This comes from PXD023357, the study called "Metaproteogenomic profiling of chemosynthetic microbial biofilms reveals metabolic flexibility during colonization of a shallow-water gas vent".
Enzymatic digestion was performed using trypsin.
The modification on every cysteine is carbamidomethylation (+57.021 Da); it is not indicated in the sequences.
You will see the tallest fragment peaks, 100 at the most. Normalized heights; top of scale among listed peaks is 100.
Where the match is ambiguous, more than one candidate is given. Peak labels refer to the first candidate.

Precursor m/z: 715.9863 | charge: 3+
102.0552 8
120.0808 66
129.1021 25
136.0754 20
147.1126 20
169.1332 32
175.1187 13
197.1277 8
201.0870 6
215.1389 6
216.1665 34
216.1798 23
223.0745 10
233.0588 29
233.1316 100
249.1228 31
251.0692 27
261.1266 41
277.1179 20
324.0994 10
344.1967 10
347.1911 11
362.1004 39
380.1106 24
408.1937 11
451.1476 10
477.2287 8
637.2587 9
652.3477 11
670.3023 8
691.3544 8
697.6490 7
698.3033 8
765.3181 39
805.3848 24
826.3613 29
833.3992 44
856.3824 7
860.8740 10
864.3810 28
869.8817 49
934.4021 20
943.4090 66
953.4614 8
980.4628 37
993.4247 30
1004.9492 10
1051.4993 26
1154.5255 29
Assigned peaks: 147.1126: y1 +K, 477.2287: y5, 637.2587: y6 +C, 765.3181: y8 +GA, 864.3810: y9 +V, 993.4247: y10 +E, 826.3613: y16++, 869.8817: y17++ +S, 943.4090: y18++ +F, 261.1266: b2 +M(+15.99)L, 408.1937: b3 +F, 129.1021: y1-H2O, 860.8740: y17-H2O++, 934.4021: y18-H2O++, 197.1277: b2-CH4SO, 344.1967: b3-CH4SO, 233.1316: a2, 102.0552: imm(E), 120.0808: imm(F)
Call: M(+15.99)LFSGEEQSKEVGACSGGEK
Conf.: 0.90
Next best: none
Mods: oxidation on M1 | Chemical formula: C87H140N24O35S2 | Theoretical neutral mass: 2144.9354 Da | Precursor mass error: +0.8 ppm | Explained intensity: 50% | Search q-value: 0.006 | Order taken from the database: M1-L2, G5-K10, G13-A14, S16-E19